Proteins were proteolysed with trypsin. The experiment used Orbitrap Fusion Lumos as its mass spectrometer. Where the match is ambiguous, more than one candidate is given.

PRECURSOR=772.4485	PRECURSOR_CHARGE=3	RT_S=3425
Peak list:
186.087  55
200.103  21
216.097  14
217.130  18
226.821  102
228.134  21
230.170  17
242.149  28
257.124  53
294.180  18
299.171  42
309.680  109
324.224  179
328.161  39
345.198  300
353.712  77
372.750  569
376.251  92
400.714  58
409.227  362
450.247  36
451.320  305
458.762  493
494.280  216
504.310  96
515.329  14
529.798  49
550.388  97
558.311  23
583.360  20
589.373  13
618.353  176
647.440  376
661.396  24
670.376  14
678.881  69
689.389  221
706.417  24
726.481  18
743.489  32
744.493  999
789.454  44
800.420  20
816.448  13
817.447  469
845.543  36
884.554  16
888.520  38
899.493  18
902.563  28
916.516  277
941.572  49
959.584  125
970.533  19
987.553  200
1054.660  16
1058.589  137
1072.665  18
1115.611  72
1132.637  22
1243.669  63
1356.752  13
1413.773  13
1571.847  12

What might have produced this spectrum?
  [+304.2071]-AQNAQVAAGQLGGTPPVK[+304.2071] (confidence 99%)

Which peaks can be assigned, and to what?
186.09 -> internal-NA; 200.10 -> internal-AQ; 216.10 -> internal-GGT; 228.13 -> internal-QV; 242.15 -> internal-QL; 257.12 -> internal-AGQ; 294.18 -> internal-PPV; 299.17 -> internal-AQV; 324.22 -> y3^2; 328.16 -> internal-AAGQ; 372.75 -> y4^2; 376.25 -> b1; 451.32 -> y1; 504.31 -> b2; 550.39 -> y2; 618.35 -> b3; 647.44 -> y3; 661.40 -> a4; 689.39 -> b4; 726.48 -> y4-18; 744.49 -> y4; 789.45 -> a5; 800.42 -> b5-17; 817.45 -> b5; 845.54 -> y5; 884.55 -> y6-18; 888.52 -> a6; 899.49 -> b6-17; 902.56 -> y6; 916.52 -> b6; 941.57 -> y7-18; 959.58 -> y7; 987.55 -> b7; 1054.66 -> y8-18; 1058.59 -> b8; 1072.67 -> y8; 1115.61 -> b9; 1243.67 -> b10; 1356.75 -> b11; 1413.77 -> b12; 1571.85 -> b14

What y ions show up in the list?
y1, y2, y3, y4, y5, y6, y7 and y8.

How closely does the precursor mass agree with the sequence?
Calculation gives m/z 772.4491, hence an error of -0.8 ppm.

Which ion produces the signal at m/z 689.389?
The peak at m/z 689.389 belongs to b4, i.e. the first 4 residues (AQNA), charge 1+.

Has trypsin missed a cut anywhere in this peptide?
None.